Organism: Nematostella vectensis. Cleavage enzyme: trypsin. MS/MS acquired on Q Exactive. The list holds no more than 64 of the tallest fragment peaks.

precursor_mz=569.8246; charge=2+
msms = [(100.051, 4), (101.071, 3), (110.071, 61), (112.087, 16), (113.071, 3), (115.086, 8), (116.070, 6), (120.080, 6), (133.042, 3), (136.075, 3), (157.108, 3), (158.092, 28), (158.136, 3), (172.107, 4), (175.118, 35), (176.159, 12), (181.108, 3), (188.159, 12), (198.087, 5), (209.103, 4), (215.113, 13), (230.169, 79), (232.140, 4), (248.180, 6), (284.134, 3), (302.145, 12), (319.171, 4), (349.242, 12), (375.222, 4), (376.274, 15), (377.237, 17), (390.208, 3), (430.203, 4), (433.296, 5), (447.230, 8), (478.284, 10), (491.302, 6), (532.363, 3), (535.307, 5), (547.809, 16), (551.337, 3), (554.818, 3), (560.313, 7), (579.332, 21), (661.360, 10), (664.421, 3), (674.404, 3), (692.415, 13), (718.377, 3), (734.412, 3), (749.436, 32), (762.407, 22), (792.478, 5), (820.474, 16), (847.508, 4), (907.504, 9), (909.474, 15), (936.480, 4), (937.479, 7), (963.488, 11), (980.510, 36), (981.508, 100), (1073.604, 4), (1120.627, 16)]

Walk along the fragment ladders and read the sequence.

At charge 2+, a precursor m/z of 569.8246 gives a neutral mass of 1137.635 Da.

y ions read from the C-terminal end; the starting point is water plus a proton (19.018):
y1 175.118: +156.100 = R
y2 232.140: +57.022 = G
y3 319.171: +87.031 = S
y4 390.208: +71.037 = A
y5 447.230: +57.022 = G
y6 560.313: +113.083 = L/I
y7 661.360: +101.047 = T
y8 762.407: +101.047 = T
Last y -> MH+ (whole peptide): 376.23 = F with the terminal +229.16

The b-ion series, read from the N-terminus, with a start of 1.007 (one proton):
b1 377.237: +376.230 = F with the terminal +229.16
b2 478.284: +101.047 = T
b3 579.332: +101.048 = T
b4 692.415: +113.083 = L/I
b5 749.436: +57.021 = G
b6 820.474: +71.038 = A
b7 907.504: +87.030 = S
Delta mass, final b ion to full peptide (MH+ minus water): 213.13 = possibly G + R, or N + V (order not shown)

The peptide matched here is (tmt)-FTTLGASGR; its mass is calculated as 1137.635 Da. The masses do not tell L from I, so that choice is not read from the ladders.

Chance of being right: 0.99
Assigned peaks:
175.118,y1
232.140,y2
319.171,y3
390.208,y4
447.230,y5
560.313,y6
661.360,y7
762.407,y8
377.237,b1
478.284,b2
579.332,b3
692.415,b4
749.436,b5
820.474,b6
907.504,b7
157.108,y1-H2O
158.092,y1-NH3
215.113,y2-NH3
302.145,y3-NH3
430.203,y5-NH3
674.404,b4-H2O
349.242,a1
551.337,a3
664.421,a4
792.478,a6
112.087,immonium R-NH3
120.080,immonium F
230.169,whole tag